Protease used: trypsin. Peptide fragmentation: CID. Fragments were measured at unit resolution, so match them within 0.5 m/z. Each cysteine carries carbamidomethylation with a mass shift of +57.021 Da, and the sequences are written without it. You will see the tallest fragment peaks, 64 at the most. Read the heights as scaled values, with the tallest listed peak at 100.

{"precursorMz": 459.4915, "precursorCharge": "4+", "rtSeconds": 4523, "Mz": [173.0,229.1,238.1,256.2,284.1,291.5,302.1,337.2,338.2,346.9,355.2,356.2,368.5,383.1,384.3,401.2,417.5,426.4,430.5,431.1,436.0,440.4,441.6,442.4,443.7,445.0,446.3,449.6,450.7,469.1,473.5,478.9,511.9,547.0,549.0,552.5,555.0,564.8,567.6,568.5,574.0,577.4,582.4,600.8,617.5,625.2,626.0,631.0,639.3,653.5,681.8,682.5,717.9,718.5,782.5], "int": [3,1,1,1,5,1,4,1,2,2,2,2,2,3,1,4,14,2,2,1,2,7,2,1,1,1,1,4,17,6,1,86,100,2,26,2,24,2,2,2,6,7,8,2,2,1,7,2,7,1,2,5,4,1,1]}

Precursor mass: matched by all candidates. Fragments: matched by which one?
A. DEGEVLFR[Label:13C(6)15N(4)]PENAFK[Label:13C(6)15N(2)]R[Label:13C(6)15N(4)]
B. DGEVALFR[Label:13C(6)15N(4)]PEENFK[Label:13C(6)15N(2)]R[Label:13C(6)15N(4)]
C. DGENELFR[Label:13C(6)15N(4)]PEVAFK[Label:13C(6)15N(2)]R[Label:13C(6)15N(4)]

DGEVALFR[Label:13C(6)15N(4)]PEENFK[Label:13C(6)15N(2)]R[Label:13C(6)15N(4)], choice B. Matching b and y ions: 10 for A, 19 for B and 9 for C.

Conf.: 0.99
What each peak is:
  582.4 y(4)
  626.0 y(9) 2+
  417.5 y(9) 3+
  682.5 y(10) 2+ +L
  717.9 y(11) 2+ +A
  478.9 y(11) 3+
  511.9 y(12) 3+ +V
  555.0 y(13) 3+ +E
  173.0 b(2) +DG
  302.1 b(3) +E
  401.2 b(4) +V
  549.0 y(13)-H2O 3+
  284.1 b(3)-H2O
  383.1 b(4)-H2O